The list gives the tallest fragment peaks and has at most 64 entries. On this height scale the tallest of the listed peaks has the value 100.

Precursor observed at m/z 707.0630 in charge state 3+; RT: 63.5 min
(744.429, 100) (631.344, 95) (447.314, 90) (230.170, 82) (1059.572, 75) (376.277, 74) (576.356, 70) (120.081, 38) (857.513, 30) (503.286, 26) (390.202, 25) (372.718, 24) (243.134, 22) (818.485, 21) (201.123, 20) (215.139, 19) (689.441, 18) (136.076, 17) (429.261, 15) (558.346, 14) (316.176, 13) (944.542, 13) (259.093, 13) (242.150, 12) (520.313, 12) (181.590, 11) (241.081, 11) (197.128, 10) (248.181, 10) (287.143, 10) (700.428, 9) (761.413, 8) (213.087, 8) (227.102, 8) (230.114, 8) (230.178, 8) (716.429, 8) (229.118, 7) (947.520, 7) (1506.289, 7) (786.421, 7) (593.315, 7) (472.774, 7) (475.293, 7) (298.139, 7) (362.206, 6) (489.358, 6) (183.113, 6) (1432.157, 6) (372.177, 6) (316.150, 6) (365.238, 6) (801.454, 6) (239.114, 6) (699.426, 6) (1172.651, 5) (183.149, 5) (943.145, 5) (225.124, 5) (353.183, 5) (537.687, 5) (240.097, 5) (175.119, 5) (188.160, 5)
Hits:
- (tmt)-C(cam)LQLLSDLEELEAK(tmt): 99%
Mods: a TMT 6/10/11-plex tag on the N-terminus, carbamidomethylation on C1 and a TMT 6/10/11-plex tag on K14 | Molecular formula: C87[13C]8H161N19[15N]2O30S | Calculated mass: 2118.1648 Da | Error: +1.1 ppm | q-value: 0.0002 | From protein: Vacuolar ATPase assembly protein VMA22 (Ccdc115, F7FFC1) | Position in protein: 14-27 | Organism: Rattus norvegicus | Precursor neutral mass: 2118.167 Da | Residues the ladder does not order: none
Explained peaks: {"744.429": "b4", "631.344": "b3", "447.314": "y2", "230.170": "cleaved tag", "1059.572": "b7", "376.277": "y1", "576.356": "y3", "857.513": "b5", "503.286": "b2", "390.202": "b1", "243.134": "int(LE)", "818.485": "y5", "201.123": "int(LS)", "215.139": "int(LE-CO)", "689.441": "y4", "558.346": "y3-H2O", "944.542": "b6", "259.093": "int(EE)", "242.150": "int(LQ)", "241.081": "int(EE-H2O)", "716.429": "a4", "229.118": "int(DL)", "947.520": "y6", "475.293": "a2", "298.139": "int(LSD-H2O)", "362.206": "a1", "183.113": "int(LS-H2O)", "372.177": "int(LEE)", "316.150": "int(LSD)", "801.454": "y5-NH3", "1172.651": "b8", "225.124": "int(LE-H2O)"}

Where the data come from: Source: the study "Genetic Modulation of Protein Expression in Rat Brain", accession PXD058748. Sample origin: Rattus norvegicus. Digested with trypsin. Recorded with HCD fragmentation (instrument: Orbitrap Fusion).